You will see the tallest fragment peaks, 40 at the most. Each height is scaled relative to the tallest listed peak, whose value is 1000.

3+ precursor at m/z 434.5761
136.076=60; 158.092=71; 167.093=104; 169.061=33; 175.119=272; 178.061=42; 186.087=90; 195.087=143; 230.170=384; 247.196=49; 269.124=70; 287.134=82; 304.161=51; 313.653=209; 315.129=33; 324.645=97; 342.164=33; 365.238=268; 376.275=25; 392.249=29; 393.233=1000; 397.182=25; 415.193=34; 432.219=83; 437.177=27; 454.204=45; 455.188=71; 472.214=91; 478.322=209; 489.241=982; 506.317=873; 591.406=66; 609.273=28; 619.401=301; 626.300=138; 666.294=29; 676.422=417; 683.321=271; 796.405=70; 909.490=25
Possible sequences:
- (+229.16)-YLLGHGQER - confident, 99%
Modified residues: a TMT 6/10/11-plex tag on the N-terminus; Molecular formula: C55[13C]4H93N16[15N]O16; Precursor error: -2.0 ppm; From protein: Phosphatidylinositol glycan anchor biosynthesis class T (PIG-T, Q9W3G0); Protein positions: 356-364; Measured neutral mass: 1300.706 Da; Stretches of unproven order: none
Identified fragments: 393.233 b1 | 489.241 y4 | 506.317 b2 | 676.422 b4 | 230.170 intact tag | 619.401 b3 | 175.119 y1 | 683.321 y6 | 365.238 a1 | 478.322 a2 | 313.653 y5++ | 195.087 GH internal | 626.300 y5 | 167.093 GH-CO internal | 472.214 y4-NH3 | 186.087 GQ internal | 432.219 y3 | 287.134 y2-NH3 | 158.092 y1-NH3 | 796.405 y7 | 591.406 a3 | 136.076 Y immonium | 304.161 y2 | 415.193 y3-NH3 | 342.164 y6++ | 315.129 GQE internal | 666.294 y6-NH3 | 609.273 y5-NH3 | 909.490 y8

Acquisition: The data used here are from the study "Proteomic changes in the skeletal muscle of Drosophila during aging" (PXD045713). Source species: Drosophila melanogaster. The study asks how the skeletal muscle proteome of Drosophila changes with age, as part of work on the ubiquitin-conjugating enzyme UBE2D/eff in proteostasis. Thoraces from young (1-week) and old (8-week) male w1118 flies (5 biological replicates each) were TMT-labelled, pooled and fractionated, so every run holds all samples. The sample: run type: fraction series; strain: w1118; material: thorax (skeletal muscle), male; mixed conditions: age 1 week and 8 weeks; fraction: 2. Cleavage enzyme: trypsin. The spectra come from Orbitrap Fusion, and fragmentation was by HCD.